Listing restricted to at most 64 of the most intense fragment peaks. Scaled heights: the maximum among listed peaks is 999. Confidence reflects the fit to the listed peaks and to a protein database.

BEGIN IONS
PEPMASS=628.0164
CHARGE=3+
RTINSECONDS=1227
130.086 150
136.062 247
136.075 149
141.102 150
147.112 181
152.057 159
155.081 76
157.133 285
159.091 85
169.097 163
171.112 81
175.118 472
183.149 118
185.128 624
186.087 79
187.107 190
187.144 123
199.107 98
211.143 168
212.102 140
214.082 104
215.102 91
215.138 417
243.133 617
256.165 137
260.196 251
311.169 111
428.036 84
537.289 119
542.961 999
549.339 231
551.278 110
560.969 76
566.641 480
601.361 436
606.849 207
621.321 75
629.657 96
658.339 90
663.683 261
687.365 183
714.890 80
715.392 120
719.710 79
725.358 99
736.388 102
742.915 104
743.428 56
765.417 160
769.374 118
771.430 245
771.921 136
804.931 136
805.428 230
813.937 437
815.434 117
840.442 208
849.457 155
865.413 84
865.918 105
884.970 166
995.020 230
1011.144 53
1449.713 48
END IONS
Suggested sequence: LAAPTTDDARLPMVVRR
Probability correct: 99%
Alternative assignments: n/a
Calculated monoisotopic mass: 1881.0255 Da; Precursor mass error: +1.0 ppm; Share of listed intensity explained: 40%; Bond coverage: 8 of 16; Protein: Tryptophan synthase alpha chain (trpA, B8H661); Species: Caulobacter vibrioides; Observed mass: 1881.027 Da
Peak annotations: 157.133 [a2]; 175.118 [y1]; 185.128 [b2]; 256.165 [b3]; 542.961 [y14^3]; 549.339 [y9^2]; 566.641 [y15^3]; 606.849 [y10^2]; 714.890 [y12^2]; 715.392 [y12^2 isotope]; 765.417 [y13^2]; 804.931 [y14-H2O^2]; 805.428 [y14-NH3^2]; 813.937 [y14^2]; 849.457 [y15^2]; 884.970 [y16^2]

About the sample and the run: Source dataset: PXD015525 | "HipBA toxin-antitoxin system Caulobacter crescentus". Origin (species): Caulobacter vibrioides NA1000. The peptides result from digestion with trypsin. Spectra from Q Exactive, fragmentation method HCD.